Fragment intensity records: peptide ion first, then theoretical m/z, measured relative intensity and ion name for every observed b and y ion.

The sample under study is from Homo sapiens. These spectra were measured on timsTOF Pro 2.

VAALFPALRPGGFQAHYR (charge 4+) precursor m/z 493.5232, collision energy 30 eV
	338.182 = 550 y2
	468.228 = 550 y8++
	475.241 = 979 y3
	516.754 = 744 y9++
	546.278 = 377 y4
	594.805 = 387 y10++
	651.347 = 999 y11++
	674.337 = 102 y5
	686.865 = 449 y12++
	735.392 = 224 y13++
	808.926 = 408 y14++
	865.468 = 540 y15++
	878.427 = 102 y7
	1032.501 = 296 y9

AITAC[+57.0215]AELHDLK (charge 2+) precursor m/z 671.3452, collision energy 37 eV
	260.197 = 518 y2
	286.176 = 308 b3
	375.224 = 542 y3
	512.283 = 530 y4
	625.367 = 358 y5
	717.324 = 728 b7
	754.409 = 345 y6
	825.446 = 308 y7
	985.477 = 604 y8
	1056.514 = 136 y9
	1082.494 = 444 b10
	1157.562 = 999 y10
	1270.646 = 136 y11

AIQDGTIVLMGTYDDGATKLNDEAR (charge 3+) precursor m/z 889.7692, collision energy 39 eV
	245.616 = 109 y4++
	246.156 = 109 y2
	375.199 = 228 y3
	428.214 = 282 b4
	586.283 = 489 b6
	595.294 = 619 y11++
	604.269 = 293 y5
	699.367 = 434 b7
	717.353 = 109 y6
	734.339 = 261 y13++
	784.863 = 261 y14++
	798.436 = 576 b8
	813.374 = 532 y15++
	878.894 = 402 y16++
	911.520 = 217 b9
	935.436 = 999 y17++
	946.495 = 358 y8
	984.970 = 434 y18++
	1017.532 = 271 y9
	1041.512 = 467 y19++
	1074.554 = 304 y10
	1092.036 = 836 y20++
	1120.547 = 423 y21++
	1178.060 = 652 y22++
	1242.090 = 597 y23++
	1304.608 = 999 y12
	1467.671 = 304 y13
	1625.740 = 565 y15